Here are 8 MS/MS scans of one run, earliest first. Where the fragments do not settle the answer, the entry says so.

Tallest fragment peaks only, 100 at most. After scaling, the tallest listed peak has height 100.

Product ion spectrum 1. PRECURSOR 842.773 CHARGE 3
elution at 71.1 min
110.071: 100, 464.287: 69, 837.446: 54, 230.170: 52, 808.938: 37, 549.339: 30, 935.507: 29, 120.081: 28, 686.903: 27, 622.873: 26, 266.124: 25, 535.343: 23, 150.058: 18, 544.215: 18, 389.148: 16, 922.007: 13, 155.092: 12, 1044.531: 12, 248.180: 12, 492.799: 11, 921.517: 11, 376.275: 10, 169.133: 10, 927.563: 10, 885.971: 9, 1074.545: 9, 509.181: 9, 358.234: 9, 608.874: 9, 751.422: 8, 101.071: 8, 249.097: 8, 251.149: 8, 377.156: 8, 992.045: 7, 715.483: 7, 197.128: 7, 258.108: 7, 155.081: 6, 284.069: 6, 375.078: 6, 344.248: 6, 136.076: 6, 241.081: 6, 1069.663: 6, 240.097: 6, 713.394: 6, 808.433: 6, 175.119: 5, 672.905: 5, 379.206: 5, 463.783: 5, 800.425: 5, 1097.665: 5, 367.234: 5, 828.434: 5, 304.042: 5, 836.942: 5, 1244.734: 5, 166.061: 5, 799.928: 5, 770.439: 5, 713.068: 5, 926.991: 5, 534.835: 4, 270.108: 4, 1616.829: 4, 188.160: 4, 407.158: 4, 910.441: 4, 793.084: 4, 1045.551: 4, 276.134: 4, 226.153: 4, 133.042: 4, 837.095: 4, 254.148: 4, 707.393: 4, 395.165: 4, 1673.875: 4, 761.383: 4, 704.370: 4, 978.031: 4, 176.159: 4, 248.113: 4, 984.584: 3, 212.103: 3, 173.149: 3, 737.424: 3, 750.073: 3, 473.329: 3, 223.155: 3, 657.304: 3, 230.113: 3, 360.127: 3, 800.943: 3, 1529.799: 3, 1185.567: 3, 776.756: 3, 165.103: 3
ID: [TMT6plex]-QK[TMT6plex]PDGIFQEDGPVIHQEM [99%]
Intensity explained: 71%; Order not fixed by the main ion series: P3-D4, Q16-E17
Fragment ions: 150.058 [y1]; 407.158 [y3]; 544.215 [y4]; 657.304 [y5]; 910.441 [y8]; 358.234 [b1]; 715.483 [b2]; 927.563 [b4]; 464.287 [b4^2]; 984.584 [b5]; 492.799 [b5^2]; 1097.665 [b6]; 549.339 [b6^2]; 1244.734 [b7]; 622.873 [b7^2]; 686.903 [b8^2]; 751.422 [b9^2]; 808.938 [b10^2]; 1673.875 [b11]; 837.446 [b11^2]; 885.971 [b12^2]; 935.507 [b13^2]; 992.045 [b14^2]; 389.148 [y3-H2O]; 799.928 [b10-H2O^2]; 800.425 [b10-NH3^2]; 828.434 [b11-H2O^2]; 926.991 [b13-NH3^2]; 837.095 [p-NH3^3]; 155.081 [GP internal]; 169.133 [PV-CO internal]; 197.128 [PV internal]; 223.155 [IH-CO internal]; 230.113 [QE-CO internal]; 240.097 [QE-H2O internal]; 251.149 [IH internal]; 254.148 [GPV internal]; 258.108 [QE internal]; 266.124 [HQ internal]; 270.108 [PDG internal]; 276.134 [FQ internal]; 367.234 [GPVI internal]; 377.156 [HQE-H2O internal]; 379.206 [IHQ internal]; 395.165 [HQE internal]; 704.370 [PVIHQE internal]; 101.071 [Q immonium]; 110.071 [H immonium]; 120.081 [F immonium]; 230.170 [tag ion]

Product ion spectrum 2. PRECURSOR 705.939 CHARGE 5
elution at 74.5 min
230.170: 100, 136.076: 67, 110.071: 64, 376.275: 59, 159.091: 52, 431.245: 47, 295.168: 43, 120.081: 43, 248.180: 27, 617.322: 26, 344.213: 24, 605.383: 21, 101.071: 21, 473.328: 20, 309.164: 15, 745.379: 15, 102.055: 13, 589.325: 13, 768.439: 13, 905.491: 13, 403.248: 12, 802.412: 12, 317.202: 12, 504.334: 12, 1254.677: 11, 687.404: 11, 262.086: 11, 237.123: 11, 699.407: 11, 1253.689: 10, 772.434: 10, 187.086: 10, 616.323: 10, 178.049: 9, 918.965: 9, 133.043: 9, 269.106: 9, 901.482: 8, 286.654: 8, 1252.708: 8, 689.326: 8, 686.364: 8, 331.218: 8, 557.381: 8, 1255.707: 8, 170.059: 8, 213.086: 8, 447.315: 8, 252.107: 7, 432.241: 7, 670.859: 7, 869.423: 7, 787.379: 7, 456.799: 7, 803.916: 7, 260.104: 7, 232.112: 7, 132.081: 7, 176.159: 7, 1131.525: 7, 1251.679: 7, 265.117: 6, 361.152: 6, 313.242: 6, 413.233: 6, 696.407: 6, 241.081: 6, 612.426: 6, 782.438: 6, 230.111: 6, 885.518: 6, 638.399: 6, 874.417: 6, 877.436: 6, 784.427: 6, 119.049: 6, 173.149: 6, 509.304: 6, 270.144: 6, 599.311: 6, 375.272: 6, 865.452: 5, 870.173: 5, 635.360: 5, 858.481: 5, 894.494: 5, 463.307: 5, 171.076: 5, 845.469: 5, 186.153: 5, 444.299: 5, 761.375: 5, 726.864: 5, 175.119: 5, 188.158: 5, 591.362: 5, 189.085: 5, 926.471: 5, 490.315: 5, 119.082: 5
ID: [TMT6plex]-NSWQEGDTYTC[Carbamidomethyl]VVM[Oxidation]HEALHNHYTQK[TMT6plex] at M+3 [90%]
Intensity explained: 50%; Order not fixed by the main ion series: G6-V13, H15-E16, L18-N20
Fragment ions: 376.275 [y1]; 504.334 [y2]; 605.383 [y3]; 768.439 [y4]; 905.491 [y5]; 635.360 [y8^2]; 670.859 [y9^2]; 803.916 [y11^2]; 877.436 [y12^2]; 344.213 [b1]; 431.245 [b2]; 617.322 [b3]; 745.379 [b4]; 874.417 [b5]; 1251.679 [y8-H2O]; 726.864 [y10-NH3^2]; 413.233 [b2-H2O]; 599.311 [b3-H2O]; 403.248 [a2]; 589.325 [a3]; 361.152 [TC[Carbamidomethyl]V internal]; 101.071 [Q immonium]; 102.055 [E immonium]; 110.071 [H immonium]; 133.043 [C(cam) immonium]; 136.076 [Y immonium]; 159.091 [W immonium]; 230.170 [tag ion]

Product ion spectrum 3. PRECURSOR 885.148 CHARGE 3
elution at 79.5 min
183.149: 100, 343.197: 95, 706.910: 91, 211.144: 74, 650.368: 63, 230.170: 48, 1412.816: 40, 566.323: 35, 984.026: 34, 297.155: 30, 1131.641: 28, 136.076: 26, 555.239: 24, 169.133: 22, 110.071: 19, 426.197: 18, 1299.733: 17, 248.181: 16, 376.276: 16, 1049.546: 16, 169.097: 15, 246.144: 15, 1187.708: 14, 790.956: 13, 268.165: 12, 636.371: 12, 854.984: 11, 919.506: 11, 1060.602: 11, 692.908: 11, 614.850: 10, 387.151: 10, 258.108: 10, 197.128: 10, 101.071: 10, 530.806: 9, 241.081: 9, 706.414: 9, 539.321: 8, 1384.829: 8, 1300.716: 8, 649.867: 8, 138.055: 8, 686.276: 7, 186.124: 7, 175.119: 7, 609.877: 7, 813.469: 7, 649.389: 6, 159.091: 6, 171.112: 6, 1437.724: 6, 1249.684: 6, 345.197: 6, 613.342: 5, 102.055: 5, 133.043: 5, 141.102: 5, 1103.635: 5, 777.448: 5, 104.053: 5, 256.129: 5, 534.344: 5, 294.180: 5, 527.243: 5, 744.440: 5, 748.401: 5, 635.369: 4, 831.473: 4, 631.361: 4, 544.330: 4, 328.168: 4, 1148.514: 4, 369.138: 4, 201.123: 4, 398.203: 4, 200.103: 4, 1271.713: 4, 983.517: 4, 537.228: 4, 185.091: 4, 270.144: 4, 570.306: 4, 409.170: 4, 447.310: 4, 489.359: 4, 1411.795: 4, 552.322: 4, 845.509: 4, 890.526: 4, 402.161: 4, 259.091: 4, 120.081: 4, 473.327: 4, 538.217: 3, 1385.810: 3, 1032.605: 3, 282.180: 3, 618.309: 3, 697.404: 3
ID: [TMT6plex]-EK[TMT6plex]ESQAPALPAQEEM[Oxidation]PVPLGG at M+1 [55%]; or [TMT6plex]-EK[TMT6plex]ESQAPALPAQEEMP[Oxidation]VPLGG at M+1 [35%]
The peaks do not settle the modification site.
Fragment ions (first sequence): 246.144 [y3]; 343.197 [y4]; 539.321 [y6]; 845.509 [b3]; 1060.602 [b5]; 530.806 [b5^2]; 1131.641 [b6]; 566.323 [b6^2]; 614.850 [b7^2]; 1299.733 [b8]; 650.368 [b8^2]; 1412.816 [b9]; 706.910 [b9^2]; 790.956 [b11^2]; 854.984 [b12^2]; 919.506 [b13^2]; 984.026 [b14^2]; 1032.605 [a5]; 268.165 [PLG internal]; 282.180 [PAL internal]; 294.180 [PVP internal]; 297.155 [QAP internal]; 369.138 [QEE-H2O internal]; 387.151 [QEE internal]; 426.197 [PAQE internal]; 555.239 [PAQEE internal]; 101.071 [Q immonium]; 102.055 [E immonium]; 104.053 [M immonium]; 230.170 [tag ion]

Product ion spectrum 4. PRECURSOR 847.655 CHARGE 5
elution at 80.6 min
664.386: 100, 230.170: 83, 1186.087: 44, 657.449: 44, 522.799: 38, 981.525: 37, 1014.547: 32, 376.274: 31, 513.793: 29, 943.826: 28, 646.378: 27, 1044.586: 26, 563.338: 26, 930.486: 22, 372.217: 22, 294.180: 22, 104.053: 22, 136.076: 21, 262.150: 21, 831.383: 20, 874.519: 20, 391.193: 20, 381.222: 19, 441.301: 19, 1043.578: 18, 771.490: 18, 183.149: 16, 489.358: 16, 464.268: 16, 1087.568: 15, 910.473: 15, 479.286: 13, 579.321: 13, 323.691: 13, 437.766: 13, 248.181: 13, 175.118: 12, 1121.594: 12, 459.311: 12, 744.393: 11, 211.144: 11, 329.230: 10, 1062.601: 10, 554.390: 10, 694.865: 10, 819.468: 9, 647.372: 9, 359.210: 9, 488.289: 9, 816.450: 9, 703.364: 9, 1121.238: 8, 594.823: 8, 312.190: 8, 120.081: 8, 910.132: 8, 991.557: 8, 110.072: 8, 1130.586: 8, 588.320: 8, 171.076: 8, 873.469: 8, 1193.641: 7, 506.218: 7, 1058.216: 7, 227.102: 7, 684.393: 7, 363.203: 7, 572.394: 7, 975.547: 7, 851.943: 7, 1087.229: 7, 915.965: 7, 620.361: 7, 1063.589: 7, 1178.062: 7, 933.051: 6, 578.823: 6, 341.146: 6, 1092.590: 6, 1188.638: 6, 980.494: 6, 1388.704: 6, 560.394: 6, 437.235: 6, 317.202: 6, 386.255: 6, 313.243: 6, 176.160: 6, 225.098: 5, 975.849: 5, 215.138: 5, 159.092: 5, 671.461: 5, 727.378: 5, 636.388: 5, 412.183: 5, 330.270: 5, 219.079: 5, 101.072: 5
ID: [TMT6plex]-SFVTPLTSMVITK[TMT6plex]PEGQEQSQVAEK[TMT6plex]PVEDESR [99%]
Intensity explained: 58%; Order not fixed by the main ion series: P5-L6, P14-Q17, S20-Q21, A23-E24, P26-E28
Fragment ions: 175.118 [y1]; 262.150 [y2]; 391.193 [y3]; 506.218 [y4]; 831.383 [y7]; 1188.638 [y8]; 594.823 [y8^2]; 1388.704 [y10]; 694.865 [y10^2]; 744.393 [y11^2]; 851.943 [y13^2]; 915.965 [y14^2]; 980.494 [y15^2]; 1186.087 [y19^2]; 910.132 [y20^3]; 943.826 [y21^3]; 981.525 [y22^3]; 1014.547 [y23^3]; 1058.216 [y24^3]; 1087.229 [y25^3]; 317.202 [b1]; 464.268 [b2]; 563.338 [b3]; 664.386 [b4]; 874.519 [b6]; 1062.601 [b8]; 1193.641 [b9]; 646.378 [b4-H2O]; 1044.586 [b8-H2O]; 636.388 [a4]; 183.149 [PL-CO internal]; 211.144 [PL internal]; 215.138 [LT internal]; 219.079 [SM internal]; 227.102 [PE internal]; 294.180 [TPL-H2O internal]; 312.190 [TPL internal]; 412.183 [PEGQ internal]; 441.301 [TK[TMT6plex]-H2O internal]; 459.311 [TK[TMT6plex] internal]; 572.394 [ITK[TMT6plex] internal]; 671.461 [VITK[TMT6plex] internal]; 101.072 [Q immonium]; 104.053 [M immonium]; 120.081 [F immonium]; 230.170 [tag ion]; 910.473 [y20^3 13C]; 1087.568 [y25^3 13C]

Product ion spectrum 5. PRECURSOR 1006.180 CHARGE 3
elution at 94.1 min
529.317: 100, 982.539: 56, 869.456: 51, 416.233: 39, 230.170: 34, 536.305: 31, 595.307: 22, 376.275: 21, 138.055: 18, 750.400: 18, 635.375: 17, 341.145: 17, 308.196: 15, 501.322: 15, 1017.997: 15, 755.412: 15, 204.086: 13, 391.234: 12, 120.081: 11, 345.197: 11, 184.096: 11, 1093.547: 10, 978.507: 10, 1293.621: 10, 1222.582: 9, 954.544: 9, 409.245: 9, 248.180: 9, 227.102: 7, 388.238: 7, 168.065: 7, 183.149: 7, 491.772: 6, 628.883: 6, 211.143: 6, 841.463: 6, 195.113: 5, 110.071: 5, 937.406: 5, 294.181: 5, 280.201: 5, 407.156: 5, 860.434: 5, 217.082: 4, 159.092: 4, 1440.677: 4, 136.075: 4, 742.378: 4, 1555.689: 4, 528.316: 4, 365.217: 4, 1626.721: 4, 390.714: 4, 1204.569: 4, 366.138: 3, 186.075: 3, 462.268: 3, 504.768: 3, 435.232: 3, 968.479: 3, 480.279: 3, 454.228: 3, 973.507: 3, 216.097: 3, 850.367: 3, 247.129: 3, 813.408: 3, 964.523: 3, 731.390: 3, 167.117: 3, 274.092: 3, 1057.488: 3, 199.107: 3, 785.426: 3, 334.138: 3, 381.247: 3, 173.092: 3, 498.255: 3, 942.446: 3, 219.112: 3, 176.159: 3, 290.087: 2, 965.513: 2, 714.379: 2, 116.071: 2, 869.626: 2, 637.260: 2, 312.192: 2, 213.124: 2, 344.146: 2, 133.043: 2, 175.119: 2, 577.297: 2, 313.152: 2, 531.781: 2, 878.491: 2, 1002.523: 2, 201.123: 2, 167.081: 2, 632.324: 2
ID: [TMT6plex]-DAIPENLPPLTADFAEDK[Succinyl]DVC[Carbamidomethyl]K[TMT6plex] [90%]
Intensity explained: 73%; Order not fixed by the main ion series: P4-E5, P8-D13
Fragment ions: 376.275 [y1]; 536.305 [y2]; 635.375 [y3]; 750.400 [y4]; 978.507 [y5]; 1093.547 [y6]; 1222.582 [y7]; 1293.621 [y8]; 1440.677 [y9]; 1017.997 [y15^2]; 345.197 [b1]; 416.233 [b2]; 529.317 [b3]; 755.412 [b5]; 869.456 [b6]; 982.539 [b7]; 1204.569 [y7-H2O]; 964.523 [b7-H2O]; 965.513 [b7-NH3]; 388.238 [a2]; 501.322 [a3]; 841.463 [a6]; 954.544 [a7]; 167.117 [PP-CO internal]; 173.092 [TA internal]; 183.149 [IP-CO internal]; 195.113 [PP internal]; 199.107 [PE-CO internal]; 211.143 [IP internal]; 219.112 [FA internal]; 227.102 [PE internal]; 294.181 [PLT-H2O internal]; 308.196 [LPP internal]; 312.192 [PLT internal]; 334.138 [ADF internal]; 341.145 [PEN internal]; 344.146 [DK[Succinyl] internal]; 409.245 [PPLT internal]; 454.228 [IPEN internal]; 480.279 [PPLTA internal]; 498.255 [PLTAD internal]; 595.307 [PPLTAD internal]; 120.081 [F immonium]; 133.043 [C(cam) immonium]; 230.170 [tag ion]

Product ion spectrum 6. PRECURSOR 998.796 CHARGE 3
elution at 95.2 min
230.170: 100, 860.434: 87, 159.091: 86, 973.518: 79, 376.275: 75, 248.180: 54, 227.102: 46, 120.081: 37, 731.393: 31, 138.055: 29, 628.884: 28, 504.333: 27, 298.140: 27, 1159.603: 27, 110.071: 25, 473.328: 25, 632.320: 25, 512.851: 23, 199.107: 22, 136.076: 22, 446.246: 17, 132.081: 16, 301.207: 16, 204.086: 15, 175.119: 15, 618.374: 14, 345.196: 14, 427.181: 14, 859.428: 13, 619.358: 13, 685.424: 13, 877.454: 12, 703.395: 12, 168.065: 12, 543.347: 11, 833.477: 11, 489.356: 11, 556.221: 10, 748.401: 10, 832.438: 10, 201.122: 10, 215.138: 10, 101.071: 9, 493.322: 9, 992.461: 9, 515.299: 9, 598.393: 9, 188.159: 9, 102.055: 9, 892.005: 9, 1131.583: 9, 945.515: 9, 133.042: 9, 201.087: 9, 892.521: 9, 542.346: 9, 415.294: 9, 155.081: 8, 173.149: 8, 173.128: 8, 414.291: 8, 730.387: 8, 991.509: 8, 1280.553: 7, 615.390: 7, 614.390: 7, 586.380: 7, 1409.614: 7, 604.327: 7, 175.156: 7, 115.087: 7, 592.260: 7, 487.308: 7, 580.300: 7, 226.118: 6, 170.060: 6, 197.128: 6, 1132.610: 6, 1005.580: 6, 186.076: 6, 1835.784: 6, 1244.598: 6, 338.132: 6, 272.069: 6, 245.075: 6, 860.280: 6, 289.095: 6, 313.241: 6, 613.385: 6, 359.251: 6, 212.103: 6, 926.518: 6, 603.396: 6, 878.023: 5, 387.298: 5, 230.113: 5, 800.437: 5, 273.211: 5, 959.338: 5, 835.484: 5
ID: [TMT6plex]-DTWVELWPEAEEC[Carbamidomethyl]QDEEN[Deamidated]QK[TMT6plex] [98%]
Intensity explained: 49%; Order not fixed by the main ion series: P8-E11, C13-Q14
Fragment ions: 376.275 [y1]; 504.333 [y2]; 619.358 [y3]; 748.401 [y4]; 877.454 [y5]; 992.461 [y6]; 1280.553 [y8]; 1409.614 [y9]; 1835.784 [y13]; 345.196 [b1]; 446.246 [b2]; 632.320 [b3]; 731.393 [b4]; 860.434 [b5]; 973.518 [b6]; 1159.603 [b7]; 359.251 [y1-NH3]; 487.308 [y2-NH3]; 730.387 [y4-H2O]; 859.428 [y5-H2O]; 604.327 [a3]; 703.395 [a4]; 832.438 [a5]; 298.140 [PEA internal]; 427.181 [PEAE internal]; 556.221 [PEAEE internal]; 101.071 [Q immonium]; 102.055 [E immonium]; 133.042 [C(cam) immonium]; 159.091 [W immonium]; 230.170 [tag ion]

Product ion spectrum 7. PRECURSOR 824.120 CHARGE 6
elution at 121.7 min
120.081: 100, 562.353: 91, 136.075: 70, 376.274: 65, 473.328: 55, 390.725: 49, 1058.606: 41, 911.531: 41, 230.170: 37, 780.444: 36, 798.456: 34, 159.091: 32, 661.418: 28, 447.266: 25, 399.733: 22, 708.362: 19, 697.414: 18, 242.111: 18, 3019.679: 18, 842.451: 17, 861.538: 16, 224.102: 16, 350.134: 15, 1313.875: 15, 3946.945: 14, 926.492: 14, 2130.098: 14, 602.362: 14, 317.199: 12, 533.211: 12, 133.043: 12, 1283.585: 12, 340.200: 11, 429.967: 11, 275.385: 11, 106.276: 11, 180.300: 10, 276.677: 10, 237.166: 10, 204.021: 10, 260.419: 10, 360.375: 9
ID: [TMT6plex]-SPPSVTLFPPSTEELNGNK[TMT6plex]ATLVC[Carbamidomethyl]LISDFYPGSVTVVWK[TMT6plex] at M+2 [45%]; or [TMT6plex]-SPPSVTLFPPSTEELN[Deamidated]GNK[TMT6plex]ATLVC[Carbamidomethyl]LISDFYPGSVTVVWK[TMT6plex] at M+1 [10%]; or none of these [45%]
The 1 Da shift has two readings: isotope or deamidation.
Fragment ions (first sequence): 376.274 [y1]; 562.353 [y2]; 661.418 [y3]; 861.538 [y5]; 317.199 [b1]; 697.414 [b5]; 798.456 [b6]; 911.531 [b7]; 1058.606 [b8]; 780.444 [b6-H2O]; 2130.098 [b36-H2O^2]; 224.102 [PGS-H2O internal]; 242.111 [PGS internal]; 350.134 [SDF internal]; 120.081 [F immonium]; 133.043 [C(cam) immonium]; 136.075 [Y immonium]; 159.091 [W immonium]; 230.170 [tag ion]

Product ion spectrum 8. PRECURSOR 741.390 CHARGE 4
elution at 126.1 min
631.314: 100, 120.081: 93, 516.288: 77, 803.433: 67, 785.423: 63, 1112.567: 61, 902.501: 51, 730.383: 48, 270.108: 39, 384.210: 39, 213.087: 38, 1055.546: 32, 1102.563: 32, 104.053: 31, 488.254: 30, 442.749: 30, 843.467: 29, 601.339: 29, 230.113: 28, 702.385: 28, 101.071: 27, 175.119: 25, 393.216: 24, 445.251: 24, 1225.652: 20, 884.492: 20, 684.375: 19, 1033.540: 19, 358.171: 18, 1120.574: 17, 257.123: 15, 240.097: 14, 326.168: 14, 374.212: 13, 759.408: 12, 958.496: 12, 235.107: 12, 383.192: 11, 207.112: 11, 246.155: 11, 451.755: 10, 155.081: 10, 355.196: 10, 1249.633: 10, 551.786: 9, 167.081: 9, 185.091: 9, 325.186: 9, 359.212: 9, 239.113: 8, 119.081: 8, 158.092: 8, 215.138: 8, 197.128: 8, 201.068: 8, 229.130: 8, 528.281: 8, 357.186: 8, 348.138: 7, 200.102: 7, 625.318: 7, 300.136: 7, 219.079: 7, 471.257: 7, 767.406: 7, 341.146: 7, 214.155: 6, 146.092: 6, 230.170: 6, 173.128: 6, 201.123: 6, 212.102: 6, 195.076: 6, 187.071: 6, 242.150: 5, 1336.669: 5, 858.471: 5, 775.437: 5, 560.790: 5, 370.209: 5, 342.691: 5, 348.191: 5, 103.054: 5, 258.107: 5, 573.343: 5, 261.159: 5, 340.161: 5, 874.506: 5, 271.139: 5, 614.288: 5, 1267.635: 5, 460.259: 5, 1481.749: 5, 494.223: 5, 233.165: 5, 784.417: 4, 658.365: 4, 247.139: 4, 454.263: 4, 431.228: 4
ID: [TMT6plex]-EELTTVMSFLTQQLGPDLVDAAQAR [90%]
Intensity explained: 83%; Order not fixed by the main ion series: L10-Q13
Fragment ions: 175.119 [y1]; 246.155 [y2]; 374.212 [y3]; 445.251 [y4]; 516.288 [y5]; 631.314 [y6]; 730.383 [y7]; 843.467 [y8]; 958.496 [y9]; 1055.546 [y10]; 528.281 [y10^2]; 1112.567 [y11]; 1225.652 [y12]; 359.212 [b1]; 488.254 [b2]; 601.339 [b3]; 702.385 [b4]; 803.433 [b5]; 902.501 [b6]; 1033.540 [b7]; 1120.574 [b8]; 1267.635 [b9]; 158.092 [y1-NH3]; 229.130 [y2-NH3]; 357.186 [y3-NH3]; 614.288 [y6-NH3]; 684.375 [b4-H2O]; 785.423 [b5-H2O]; 884.492 [b6-H2O]; 1102.563 [b8-H2O]; 1249.633 [b9-H2O]; 460.259 [a2]; 573.343 [a3]; 775.437 [a5]; 874.506 [a6]; 155.081 [GP internal]; 173.128 [TV-CO internal]; 185.091 [PD-CO internal]; 187.071 [DA internal]; 197.128 [LT-H2O internal]; 200.102 [AQ internal]; 201.068 [MS-H2O internal]; 201.123 [TV internal]; 207.112 [SF-CO internal]; 212.102 [TQ-H2O internal]; 213.087 [PD internal]; 214.155 [QL-CO internal]; 215.138 [LT internal]; 219.079 [MS internal]; 230.113 [TQ internal]; 233.165 [FL-CO internal]; 235.107 [SF internal]; 242.150 [QL internal]; 257.123 [QQ internal]; 258.107 [DAA internal]; 261.159 [FL internal]; 270.108 [GPD internal]; 271.139 [AAQ internal]; 326.168 [PDL internal]; 340.161 [TQQ-H2O internal]; 348.191 [SFL internal]; 358.171 [TQQ internal]; 370.209 [QQL internal]; 383.192 [LGPD internal]; 471.257 [LTQQ internal]; 101.071 [Q immonium]; 104.053 [M immonium]; 120.081 [F immonium]; 230.170 [tag ion]

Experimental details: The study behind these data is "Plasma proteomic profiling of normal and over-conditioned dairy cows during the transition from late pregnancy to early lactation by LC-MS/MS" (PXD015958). Source organism: Bos taurus. Digestion was done with trypsin. Tandem mass spectra were obtained on Q Exactive Plus.